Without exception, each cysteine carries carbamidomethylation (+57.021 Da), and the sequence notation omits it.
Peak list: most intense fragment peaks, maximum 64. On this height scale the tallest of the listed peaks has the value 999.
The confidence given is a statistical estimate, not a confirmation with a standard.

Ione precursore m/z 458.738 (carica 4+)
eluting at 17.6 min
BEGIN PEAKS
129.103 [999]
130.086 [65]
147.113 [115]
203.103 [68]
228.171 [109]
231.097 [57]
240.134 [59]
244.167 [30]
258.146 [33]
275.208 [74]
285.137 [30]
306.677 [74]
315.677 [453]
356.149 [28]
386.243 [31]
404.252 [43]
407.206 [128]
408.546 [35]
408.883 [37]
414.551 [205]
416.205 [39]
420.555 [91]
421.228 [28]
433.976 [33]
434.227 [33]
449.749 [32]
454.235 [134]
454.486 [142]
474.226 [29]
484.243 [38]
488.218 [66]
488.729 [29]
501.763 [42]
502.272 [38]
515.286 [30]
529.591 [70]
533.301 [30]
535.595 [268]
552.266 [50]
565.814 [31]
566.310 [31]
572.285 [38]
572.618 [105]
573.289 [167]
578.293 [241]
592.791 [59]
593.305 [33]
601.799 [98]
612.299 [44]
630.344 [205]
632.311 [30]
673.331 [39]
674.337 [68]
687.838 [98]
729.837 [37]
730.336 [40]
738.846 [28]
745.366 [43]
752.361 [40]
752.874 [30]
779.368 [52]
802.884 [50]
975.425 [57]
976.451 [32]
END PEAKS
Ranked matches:
* VKTEDEKEKDPEEKK (confidence 99%)
Modified residues: none
Elemental formula: C77H130N20O31
Protein's organism: Homo sapiens
Order taken from the database: E6-K7, E8-K9, P11-E12
Interpreted peaks: {"147.113": "y1", "275.208": "y2", "404.252": "y3", "630.344": "y5", "315.677": "y5++", "745.366": "y6", "501.763": "y8++", "420.555": "y10+++", "687.838": "y11++", "752.361": "y12++", "802.884": "y13++", "535.595": "y13+++", "578.293": "y14+++", "228.171": "b2", "573.289": "b5", "601.799": "b10++", "779.368": "b13++", "129.103": "y1-H2O", "130.086": "y1-NH3", "386.243": "y3-H2O", "515.286": "y4-H2O", "258.146": "y4-H2O++", "407.206": "b7-NH3++", "592.791": "b10-H2O++", "454.235": "prec-H2O++++", "454.486": "prec-NH3++++", "203.103": "internal TE-CO", "231.097": "internal TE", "484.243": "internal PEEK"}

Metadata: Sample source (organism): Homo sapiens. Conditions of this sample: material: glioblastoma cell line cells. MS2 fragmentation method: HCD.